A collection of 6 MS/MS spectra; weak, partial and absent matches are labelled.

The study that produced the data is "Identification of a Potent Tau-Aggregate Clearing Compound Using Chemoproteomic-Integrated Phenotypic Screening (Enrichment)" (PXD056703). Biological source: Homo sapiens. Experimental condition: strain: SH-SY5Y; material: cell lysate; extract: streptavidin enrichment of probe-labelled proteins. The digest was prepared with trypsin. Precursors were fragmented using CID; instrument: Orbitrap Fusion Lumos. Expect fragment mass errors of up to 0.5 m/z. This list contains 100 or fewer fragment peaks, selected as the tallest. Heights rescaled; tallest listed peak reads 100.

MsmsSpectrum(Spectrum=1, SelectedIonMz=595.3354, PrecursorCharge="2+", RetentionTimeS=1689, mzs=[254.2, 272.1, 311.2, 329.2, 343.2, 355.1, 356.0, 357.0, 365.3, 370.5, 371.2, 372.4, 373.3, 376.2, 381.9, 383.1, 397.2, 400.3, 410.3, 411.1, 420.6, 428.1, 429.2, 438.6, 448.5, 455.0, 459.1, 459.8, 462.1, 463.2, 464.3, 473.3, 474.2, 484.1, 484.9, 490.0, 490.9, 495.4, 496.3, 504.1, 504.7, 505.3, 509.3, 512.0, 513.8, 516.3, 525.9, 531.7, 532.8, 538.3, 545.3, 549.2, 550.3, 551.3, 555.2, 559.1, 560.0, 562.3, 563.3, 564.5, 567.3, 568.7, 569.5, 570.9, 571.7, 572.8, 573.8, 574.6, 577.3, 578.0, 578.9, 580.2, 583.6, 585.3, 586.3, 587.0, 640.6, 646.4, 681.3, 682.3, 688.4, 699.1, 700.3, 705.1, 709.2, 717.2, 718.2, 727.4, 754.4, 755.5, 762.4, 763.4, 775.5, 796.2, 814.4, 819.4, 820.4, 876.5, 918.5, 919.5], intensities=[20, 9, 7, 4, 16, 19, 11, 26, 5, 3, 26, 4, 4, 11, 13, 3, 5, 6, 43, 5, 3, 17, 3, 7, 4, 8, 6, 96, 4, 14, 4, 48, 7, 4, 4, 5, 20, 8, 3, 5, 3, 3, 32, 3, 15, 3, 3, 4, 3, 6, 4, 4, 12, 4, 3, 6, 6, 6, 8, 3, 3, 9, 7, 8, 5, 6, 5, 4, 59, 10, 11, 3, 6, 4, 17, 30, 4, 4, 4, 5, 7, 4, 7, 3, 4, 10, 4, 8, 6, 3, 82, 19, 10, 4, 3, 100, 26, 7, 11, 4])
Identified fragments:
- y1 +K[TMT6plex], 376.2
- y2 +S, 463.2
- y3 +S, 550.3
- y5 +PD, 762.4
- y5(2+), 381.9
- y6 +G, 819.4
- y6(2+), 410.3
- y7 +V, 918.5
- y7(2+), 459.8
- y8(2+) +V, 509.3
- b3 +ATV, 272.1
- b4 +V, 371.2
- b5 +G, 428.1
- b8 +PDS, 727.4
- b9 +S, 814.4
- b3-18, 254.2
- a4, 343.2
- p-18(2+), 586.3
- b4 iso1, 372.4
- b5 iso1, 429.2
- y2 iso1, 464.3
- y3 iso1, 551.3
- y5 iso1, 763.4
- y6 iso1, 820.4
- y7 iso1, 919.5
Sequences that fit:
* ATVVGPDSSK[TMT6plex]: 99%
Formula: C48[13C]4H89N12[15N]O18
Precursor mass error: +0.8 ppm
Cleavages seen: 7 of 9

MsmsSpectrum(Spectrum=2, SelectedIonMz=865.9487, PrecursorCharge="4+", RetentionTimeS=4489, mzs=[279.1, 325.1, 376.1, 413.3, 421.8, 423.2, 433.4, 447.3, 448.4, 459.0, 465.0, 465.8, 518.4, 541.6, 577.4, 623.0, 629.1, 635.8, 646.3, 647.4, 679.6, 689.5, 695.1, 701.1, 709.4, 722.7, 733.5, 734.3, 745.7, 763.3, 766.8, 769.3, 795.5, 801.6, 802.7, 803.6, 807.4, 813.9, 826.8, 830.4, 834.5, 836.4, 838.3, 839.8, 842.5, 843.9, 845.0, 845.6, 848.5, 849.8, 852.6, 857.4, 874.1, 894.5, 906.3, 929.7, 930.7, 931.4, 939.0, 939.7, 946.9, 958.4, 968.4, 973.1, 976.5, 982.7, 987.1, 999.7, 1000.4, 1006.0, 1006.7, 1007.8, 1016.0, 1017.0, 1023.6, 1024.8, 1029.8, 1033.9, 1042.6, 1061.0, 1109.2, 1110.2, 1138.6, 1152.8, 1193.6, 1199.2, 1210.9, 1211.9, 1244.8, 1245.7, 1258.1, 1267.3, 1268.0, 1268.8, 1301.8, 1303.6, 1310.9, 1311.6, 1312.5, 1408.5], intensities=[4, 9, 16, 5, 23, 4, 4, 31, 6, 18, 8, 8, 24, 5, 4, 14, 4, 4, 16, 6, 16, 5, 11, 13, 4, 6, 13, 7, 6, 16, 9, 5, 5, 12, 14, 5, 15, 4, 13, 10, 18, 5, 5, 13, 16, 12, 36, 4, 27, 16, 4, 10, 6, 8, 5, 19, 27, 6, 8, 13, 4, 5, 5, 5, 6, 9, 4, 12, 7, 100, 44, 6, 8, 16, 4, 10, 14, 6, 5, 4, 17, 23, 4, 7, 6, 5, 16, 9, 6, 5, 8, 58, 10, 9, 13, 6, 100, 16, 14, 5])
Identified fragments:
- y1 +K[TMT6plex], 376.1
- y2 +A, 447.3
- y3 +A, 518.4
- y4 +Q, 646.3
- y6 +PV, 842.5
- y6(2+), 421.8
- y8 +IS, 1042.6
- y10 +SD, 1244.8
- y10(2+), 623.0
- b5, 769.3
- b6(2+) +F, 459.0
- b10(2+), 679.6
- b17(2+), 1016.0
- b19(2+) +SV, 1109.2
- y2 iso1, 448.4
- y4 iso1, 647.4
- y10 iso1, 1245.7
Sequences that fit:
* [TMT6plex]-ARPSQFPEQSSSAQQN[Deamidated]GSVSDISPVQAAK[TMT6plex]: 55%
* [TMT6plex]-ARPSQFPEQSSSAQQ[Deamidated]NGSVSDISPVQAAK[TMT6plex]: 10%
* [TMT6plex]-ARPSQFPEQSSSAQ[Deamidated]QNGSVSDISPVQAAK[TMT6plex]: 10%
* [TMT6plex]-ARPSQFPEQ[Deamidated]SSSAQQNGSVSDISPVQAAK[TMT6plex]: 10%

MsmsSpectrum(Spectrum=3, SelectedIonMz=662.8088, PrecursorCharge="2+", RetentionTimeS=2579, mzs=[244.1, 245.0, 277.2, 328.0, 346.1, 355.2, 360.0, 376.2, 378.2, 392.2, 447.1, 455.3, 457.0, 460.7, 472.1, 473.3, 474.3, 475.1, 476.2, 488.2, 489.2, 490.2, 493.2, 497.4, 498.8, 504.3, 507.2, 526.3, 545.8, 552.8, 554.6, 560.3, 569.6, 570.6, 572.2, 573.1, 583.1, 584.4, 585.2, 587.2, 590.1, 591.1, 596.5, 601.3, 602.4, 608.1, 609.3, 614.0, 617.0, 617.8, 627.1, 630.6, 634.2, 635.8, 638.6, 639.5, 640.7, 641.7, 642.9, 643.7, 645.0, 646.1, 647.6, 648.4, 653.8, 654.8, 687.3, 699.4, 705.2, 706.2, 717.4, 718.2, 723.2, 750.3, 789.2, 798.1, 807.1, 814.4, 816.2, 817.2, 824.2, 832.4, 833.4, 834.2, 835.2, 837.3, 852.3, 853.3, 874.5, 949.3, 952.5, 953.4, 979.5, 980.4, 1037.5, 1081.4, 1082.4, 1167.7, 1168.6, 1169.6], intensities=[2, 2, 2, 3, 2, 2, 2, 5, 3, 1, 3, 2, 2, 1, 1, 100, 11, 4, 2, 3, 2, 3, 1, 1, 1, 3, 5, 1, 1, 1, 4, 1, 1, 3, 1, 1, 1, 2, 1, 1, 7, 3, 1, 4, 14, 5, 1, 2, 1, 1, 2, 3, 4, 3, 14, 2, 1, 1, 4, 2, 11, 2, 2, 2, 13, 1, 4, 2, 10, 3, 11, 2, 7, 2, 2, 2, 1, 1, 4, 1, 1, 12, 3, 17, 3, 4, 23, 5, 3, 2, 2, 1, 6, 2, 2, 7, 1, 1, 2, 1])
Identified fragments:
- y1 +K[TMT6plex], 376.2
- y2 +P, 473.3
- y3 +E, 602.4
- y4 +D, 717.4
- y5 +D, 832.4
- y6 +F, 979.5
- y6(2+), 490.2
- b3 +ESE, 346.1
- b5 +FD, 608.1
- b6 +D, 723.2
- b7 +E, 852.3
- y3-18, 584.4
- y4-18, 699.4
- b3-18, 328.0
- b5-18, 590.1
- b6-18, 705.2
- b7-18, 834.2
- p-18(2+), 653.8
- y2 iso1, 474.3
- b5-18 iso1, 591.1
- b6-18 iso1, 706.2
- y4 iso1, 718.2
- y5 iso1, 833.4
- b7-18 iso1, 835.2
- b7 iso1, 853.3
- y6 iso1, 980.4
Sequences that fit:
* ESEFDDEPK[TMT6plex]: 99%
Formula: C54[13C]4H86N11[15N]O23
Precursor mass error: -0.2 ppm
Cleavages seen: 6 of 8

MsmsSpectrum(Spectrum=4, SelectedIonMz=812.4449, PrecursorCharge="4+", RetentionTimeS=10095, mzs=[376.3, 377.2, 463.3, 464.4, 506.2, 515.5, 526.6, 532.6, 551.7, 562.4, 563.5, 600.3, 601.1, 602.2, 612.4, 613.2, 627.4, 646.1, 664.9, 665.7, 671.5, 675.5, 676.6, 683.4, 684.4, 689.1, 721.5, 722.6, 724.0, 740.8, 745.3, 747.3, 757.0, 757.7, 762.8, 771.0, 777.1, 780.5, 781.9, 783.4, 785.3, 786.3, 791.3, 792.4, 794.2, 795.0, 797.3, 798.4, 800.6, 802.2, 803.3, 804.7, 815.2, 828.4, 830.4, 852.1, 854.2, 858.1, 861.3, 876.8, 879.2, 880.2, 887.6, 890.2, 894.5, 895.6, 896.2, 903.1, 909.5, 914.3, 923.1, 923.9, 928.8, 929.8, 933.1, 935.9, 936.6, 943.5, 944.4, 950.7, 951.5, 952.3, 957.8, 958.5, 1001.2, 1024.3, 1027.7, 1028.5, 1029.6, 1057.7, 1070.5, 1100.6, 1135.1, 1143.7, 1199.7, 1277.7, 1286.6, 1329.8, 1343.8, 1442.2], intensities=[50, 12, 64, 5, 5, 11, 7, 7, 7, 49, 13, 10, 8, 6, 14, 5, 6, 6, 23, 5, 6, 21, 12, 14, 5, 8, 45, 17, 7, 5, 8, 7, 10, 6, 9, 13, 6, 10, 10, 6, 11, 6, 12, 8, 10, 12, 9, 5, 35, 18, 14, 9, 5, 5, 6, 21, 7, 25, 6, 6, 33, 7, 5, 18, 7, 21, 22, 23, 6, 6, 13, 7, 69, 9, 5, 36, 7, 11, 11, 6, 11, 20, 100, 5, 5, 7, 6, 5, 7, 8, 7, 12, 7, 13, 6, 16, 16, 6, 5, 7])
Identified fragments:
- y1 +K[TMT6plex], 376.3
- y2 +S, 463.3
- y3 +V, 562.4
- y4 +I, 675.5
- y13(2+), 903.1
- b4, 612.4
- b5 +A, 683.4
- b9, 1029.6
- b10 +A, 1100.6
- b11 +V, 1199.7
- b13(2+) +EL, 721.5
- b15(2+) +WE, 879.2
- b16(2+) +L, 935.9
- b18(2+) +DE, 1057.7
- y1 iso1, 377.2
- y2 iso1, 464.4
- y3 iso1, 563.5
- b4 iso1, 613.2
- y4 iso1, 676.6
- b5 iso1, 684.4
Sequences that fit:
* [TMT6plex]-GILVASDSGAVELWELDENETLIVSK[TMT6plex] picked at isotope +1: 90%
Formula: C139[13C]8H239N31[15N]2O48
Cleavages seen: 13 of 25

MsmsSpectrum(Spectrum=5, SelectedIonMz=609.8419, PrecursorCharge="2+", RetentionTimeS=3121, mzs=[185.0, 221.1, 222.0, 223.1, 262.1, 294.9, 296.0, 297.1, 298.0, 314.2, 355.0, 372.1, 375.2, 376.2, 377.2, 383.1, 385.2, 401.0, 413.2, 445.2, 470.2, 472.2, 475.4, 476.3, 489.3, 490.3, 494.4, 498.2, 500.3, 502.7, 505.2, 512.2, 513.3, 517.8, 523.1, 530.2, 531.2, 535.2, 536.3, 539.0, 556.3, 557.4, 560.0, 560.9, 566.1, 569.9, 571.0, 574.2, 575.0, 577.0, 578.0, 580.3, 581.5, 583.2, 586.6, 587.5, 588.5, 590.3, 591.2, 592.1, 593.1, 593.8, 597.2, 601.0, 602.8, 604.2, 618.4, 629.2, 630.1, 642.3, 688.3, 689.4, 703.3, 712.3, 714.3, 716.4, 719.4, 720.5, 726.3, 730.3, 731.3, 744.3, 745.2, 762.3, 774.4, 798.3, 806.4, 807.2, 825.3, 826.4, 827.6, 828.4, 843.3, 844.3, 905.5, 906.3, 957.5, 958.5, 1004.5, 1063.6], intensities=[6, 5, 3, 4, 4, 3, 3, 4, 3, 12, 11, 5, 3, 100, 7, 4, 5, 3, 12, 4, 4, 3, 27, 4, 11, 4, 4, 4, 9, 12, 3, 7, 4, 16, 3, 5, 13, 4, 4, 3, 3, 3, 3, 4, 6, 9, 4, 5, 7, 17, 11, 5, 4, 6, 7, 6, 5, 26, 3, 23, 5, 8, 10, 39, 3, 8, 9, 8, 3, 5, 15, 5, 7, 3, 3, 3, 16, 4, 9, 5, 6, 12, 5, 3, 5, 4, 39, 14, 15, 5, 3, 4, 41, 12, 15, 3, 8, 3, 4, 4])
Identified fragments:
- y1 +K[TMT6plex], 376.2
- y2 +V, 475.4
- y3 +D, 590.3
- y4 +E, 719.4
- y5 +S, 806.4
- y6 +V, 905.5
- y7(2+) +E, 517.8
- b2 +AL, 185.0
- b3 +E, 314.2
- b4 +V, 413.2
- b5 +S, 500.3
- b6 +E, 629.2
- b7 +D, 744.3
- b8 +V, 843.3
- b3-18, 296.0
- b7-18, 726.3
- b8-18, 825.3
- a4, 385.2
- p-18(2+), 601.0
- y1 iso1, 377.2
- y2 iso1, 476.3
- y3 iso1, 591.2
- b6 iso1, 630.1
- y4 iso1, 720.5
- b7 iso1, 745.2
- y5 iso1, 807.2
- b8-18 iso1, 826.4
- b8 iso1, 844.3
- y6 iso1, 906.3
Sequences that fit:
* ALEVSEDVK[TMT6plex]: 99%
Formula: C50[13C]4H92N11[15N]O19
Precursor mass error: -1.1 ppm
Cleavages seen: 7 of 8

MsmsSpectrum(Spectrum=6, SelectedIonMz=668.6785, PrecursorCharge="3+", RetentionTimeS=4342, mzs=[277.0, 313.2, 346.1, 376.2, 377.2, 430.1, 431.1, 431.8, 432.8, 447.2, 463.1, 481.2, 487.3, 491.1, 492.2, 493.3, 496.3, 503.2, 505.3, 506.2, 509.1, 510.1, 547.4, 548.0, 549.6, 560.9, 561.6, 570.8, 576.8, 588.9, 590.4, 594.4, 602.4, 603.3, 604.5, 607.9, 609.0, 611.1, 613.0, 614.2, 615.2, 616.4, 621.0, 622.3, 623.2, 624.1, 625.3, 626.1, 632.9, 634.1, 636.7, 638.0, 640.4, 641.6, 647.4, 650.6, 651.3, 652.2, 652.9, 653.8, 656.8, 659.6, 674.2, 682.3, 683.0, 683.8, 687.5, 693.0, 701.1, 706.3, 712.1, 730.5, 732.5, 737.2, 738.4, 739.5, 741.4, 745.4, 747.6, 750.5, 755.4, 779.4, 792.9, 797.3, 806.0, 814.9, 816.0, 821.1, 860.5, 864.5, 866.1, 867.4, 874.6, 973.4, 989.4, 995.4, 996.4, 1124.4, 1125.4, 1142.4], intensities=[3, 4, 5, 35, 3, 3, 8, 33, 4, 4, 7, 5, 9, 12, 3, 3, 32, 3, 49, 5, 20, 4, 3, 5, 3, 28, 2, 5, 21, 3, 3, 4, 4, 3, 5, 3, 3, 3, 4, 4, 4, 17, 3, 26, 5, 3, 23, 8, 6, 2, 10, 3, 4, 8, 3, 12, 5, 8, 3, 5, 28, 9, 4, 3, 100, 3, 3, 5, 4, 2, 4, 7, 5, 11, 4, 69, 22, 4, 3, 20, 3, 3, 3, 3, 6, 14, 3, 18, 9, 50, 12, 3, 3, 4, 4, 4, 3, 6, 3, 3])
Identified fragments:
- y1 +K[TMT6plex], 376.2
- y2 +E, 505.3
- y3(2+) +K[TMT6plex], 431.8
- y4(2+) +E, 496.3
- y5(2+) +E, 560.9
- y6(2+) +E, 625.3
- y7(2+) +D, 683.0
- y8(2+) +L, 739.5
- y9(2+) +Y, 821.1
- y10(2+) +S, 864.5
- y10(3+), 576.8
- b5, 640.4
- b6 +D, 755.4
- b9 +EEE, 1142.4
- b10(2+) +K[TMT6plex], 750.5
- b11(2+) +E, 814.9
- y6-18(2+), 616.4
- b4-18, 509.1
- b5-18, 622.3
- b6-18, 737.2
- b10-18(2+), 741.4
- y1 iso1, 377.2
- y2 iso1, 506.2
- b4-18 iso1, 510.1
- b5-18 iso1, 623.2
Sequences that fit:
* EFSYLDEEEK[TMT6plex]EK[TMT6plex]: 99%
Formula: C84[13C]8H140N16[15N]2O31
Precursor mass error: -0.2 ppm
Cleavages seen: 10 of 11